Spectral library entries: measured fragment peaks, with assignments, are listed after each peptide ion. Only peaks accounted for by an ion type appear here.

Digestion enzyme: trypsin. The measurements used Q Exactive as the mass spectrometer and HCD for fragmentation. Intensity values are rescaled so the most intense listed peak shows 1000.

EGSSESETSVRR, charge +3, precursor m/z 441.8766
417.726/1000 y7++, 482.248/366 y8++, 525.762/336 y9++, 175.119/319 y1+, 102.056/308 a1+, 473.240/219 y8-H2O++, 169.061/180 b2-H2O+, 189.088/178 int TS, 309.687/177 y5++, 597.787/175 y11++,
569.276/169 y10++, 516.755/91 y9-H2O++, 374.209/88 y6++, 112.087/82 imm R-NH3, 217.084/74 int SE, 500.297/69 y4-NH3+, 256.093/68 b3-H2O+, 199.072/67 int SE-H2O, 171.077/49 int TS-H2O
Estimated confidence: confident

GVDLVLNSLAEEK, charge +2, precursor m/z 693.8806
272.125/1000 b3+, 129.103/715 a2+, 903.479/575 y8+, 157.098/404 b2+, 385.208/364 b4+, 1002.550/289 y9+, 201.124/286 int SL, 790.394/255 y7+, 229.118/247 int DL, 357.214/215 a4+,
476.234/215 y4+, 676.350/160 y6+, 276.154/139 y2+, 387.187/129 y3-H2O+, 185.128/125 int LA, 185.165/124 int LV-CO, 147.113/123 y1+, 328.188/116 int VDL, 405.200/108 y3+, 258.145/103 y2-H2O+,
173.129/103 int SL-CO, 130.087/90 y1-NH3+, 1230.644/85 y11+, 315.167/85 int LNS, 886.445/81 y8-NH3+, 200.140/81 int LN-CO, 484.276/77 b5+, 213.160/72 int LV, 228.135/69 int LN, 456.282/46 a5+,
201.087/40 int AE, 183.113/39 int SL-H2O, 589.324/38 y5+, 1115.628/38 y10+, 157.134/34 int LA-CO, 297.155/30 int LNS-H2O, 658.342/29 y6-H2O+
Estimated confidence: confident